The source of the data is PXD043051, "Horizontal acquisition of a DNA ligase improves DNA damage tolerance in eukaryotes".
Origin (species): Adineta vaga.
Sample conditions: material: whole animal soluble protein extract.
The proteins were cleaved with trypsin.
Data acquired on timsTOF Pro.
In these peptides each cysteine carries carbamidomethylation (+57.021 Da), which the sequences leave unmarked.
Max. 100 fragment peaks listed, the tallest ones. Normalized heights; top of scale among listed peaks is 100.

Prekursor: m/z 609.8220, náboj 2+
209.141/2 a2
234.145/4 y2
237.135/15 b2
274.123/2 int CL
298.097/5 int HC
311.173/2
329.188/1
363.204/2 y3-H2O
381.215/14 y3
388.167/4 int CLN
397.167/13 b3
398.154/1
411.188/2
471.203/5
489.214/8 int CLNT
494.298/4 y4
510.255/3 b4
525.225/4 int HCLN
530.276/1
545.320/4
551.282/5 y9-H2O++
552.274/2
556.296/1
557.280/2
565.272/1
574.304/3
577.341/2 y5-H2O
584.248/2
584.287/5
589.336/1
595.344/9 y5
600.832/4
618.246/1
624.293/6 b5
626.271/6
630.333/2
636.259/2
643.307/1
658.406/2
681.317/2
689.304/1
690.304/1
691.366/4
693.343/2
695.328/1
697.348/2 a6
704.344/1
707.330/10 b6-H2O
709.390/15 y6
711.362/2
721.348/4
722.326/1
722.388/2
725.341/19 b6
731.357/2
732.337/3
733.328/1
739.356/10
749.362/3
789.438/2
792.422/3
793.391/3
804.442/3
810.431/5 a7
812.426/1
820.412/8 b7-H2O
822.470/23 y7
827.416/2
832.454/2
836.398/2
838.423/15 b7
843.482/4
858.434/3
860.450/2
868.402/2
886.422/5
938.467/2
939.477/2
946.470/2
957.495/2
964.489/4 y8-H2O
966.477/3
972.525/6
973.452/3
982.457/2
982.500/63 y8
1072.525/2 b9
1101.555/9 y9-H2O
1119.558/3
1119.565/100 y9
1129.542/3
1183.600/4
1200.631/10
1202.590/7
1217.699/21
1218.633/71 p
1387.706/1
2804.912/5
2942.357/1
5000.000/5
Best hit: VHCLNTLFSK
Assignment confidence: very strong
Molecular formula: C54H87N15O15S